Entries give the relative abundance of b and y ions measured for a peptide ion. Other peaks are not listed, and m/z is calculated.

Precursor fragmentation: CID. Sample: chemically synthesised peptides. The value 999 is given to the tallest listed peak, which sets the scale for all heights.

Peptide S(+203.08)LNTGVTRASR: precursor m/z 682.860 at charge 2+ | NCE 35
(262.151, 100) [y2];(295.672, 10) [y5++];(333.188, 340) [y3];(345.206, 30) [y6++];(373.717, 140) [y7++];(424.241, 280) [y8++];
(481.262, 529) [y9++];(489.289, 130) [y4];(516.770, 40) [b8++];(537.804, 360) [y10++];(552.288, 70) [b9++];(590.337, 490) [y5];
(595.804, 80) [b10++];(619.293, 40) [b4];(689.405, 20) [y6];(746.427, 220) [y7];(847.474, 180) [y8];(876.431, 20) [b7];
(961.517, 160) [y9];(1032.532, 260) [b8];(1074.601, 130) [y10];(1103.569, 110) [b9];(1190.601, 999) [b10]

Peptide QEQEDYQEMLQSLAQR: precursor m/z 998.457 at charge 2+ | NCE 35
(303.178, 42) [y2];(374.215, 416) [y3];(386.167, 62) [b3];(487.299, 229) [y4];(574.331, 999) [y5];(602.311, 21) [y10++];
(630.237, 166) [b5];(702.389, 833) [y6];(793.300, 125) [b6];(805.878, 104) [y13++];(815.473, 937) [y7];(869.907, 187) [y14++];
(921.358, 208) [b7];(934.428, 270) [y15++];(946.514, 687) [y8];(1050.401, 104) [b8];(1075.556, 520) [y9];(1181.442, 291) [b9];
(1203.615, 458) [y10];(1294.526, 166) [b10];(1366.678, 375) [y11];(1422.584, 270) [b11];(1481.705, 166) [y12];(1509.616, 104) [b12];
(1610.748, 104) [y13];(1622.700, 166) [b13];(1693.737, 83) [b14];(1738.807, 83) [y14];(1821.796, 42) [b15]

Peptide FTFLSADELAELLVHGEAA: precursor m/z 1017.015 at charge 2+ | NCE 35
(396.192, 10) [b3];(484.215, 140) [y5];(505.269, 20) [y10++];(509.276, 40) [b4];(561.811, 30) [y11++];(583.283, 150) [y6];
(596.308, 20) [b5];(667.345, 80) [b6];(683.846, 10) [y13++];(696.367, 440) [y7];(762.881, 80) [y15++];(782.372, 50) [b7];
(809.452, 320) [y8];(843.940, 80) [b15++];(872.451, 160) [b16++];(892.957, 20) [y17++];(911.415, 80) [b8];(936.973, 999) [b17++];
(938.494, 539) [y9];(972.491, 949) [b18++];(1009.531, 180) [y10];(1095.536, 60) [b10];(1122.615, 70) [y11];(1224.578, 200) [b11];
(1251.658, 50) [y12];(1337.662, 290) [b12];(1366.685, 190) [y13];(1437.722, 110) [y14];(1450.746, 120) [b13];(1524.754, 80) [y15];
(1549.815, 50) [b14];(1686.874, 60) [b15]

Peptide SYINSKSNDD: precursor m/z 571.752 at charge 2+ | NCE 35
(249.072, 80) [y2];(251.103, 709) [b2];(289.624, 10) [y5++];(333.140, 10) [y6++];(347.182, 20) [b6++];(363.115, 50) [y3];
(364.187, 360) [b3];(446.704, 470) [y8++];(450.147, 140) [y4];(478.230, 180) [b4];(505.233, 689) [b9++];(528.236, 80) [y9++];
(565.262, 20) [b5];(578.242, 60) [y5];(665.274, 340) [y6];(693.357, 90) [b6];(779.317, 999) [y7];(780.389, 390) [b7];
(892.401, 919) [y8];(894.432, 140) [b8];(1009.458, 50) [b9]

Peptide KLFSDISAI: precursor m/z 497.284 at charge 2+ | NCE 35
(203.139, 250) [y2];(242.186, 50) [b2];(290.171, 230) [y3];(389.255, 160) [b3];(396.219, 30) [b7++];(403.255, 100) [y4];
(431.737, 180) [b8++];(476.287, 70) [b4];(518.282, 30) [y5];(591.314, 110) [b5];(605.314, 150) [y6];(704.398, 539) [b6];
(752.383, 80) [y7];(791.430, 549) [b7];(862.467, 999) [b8]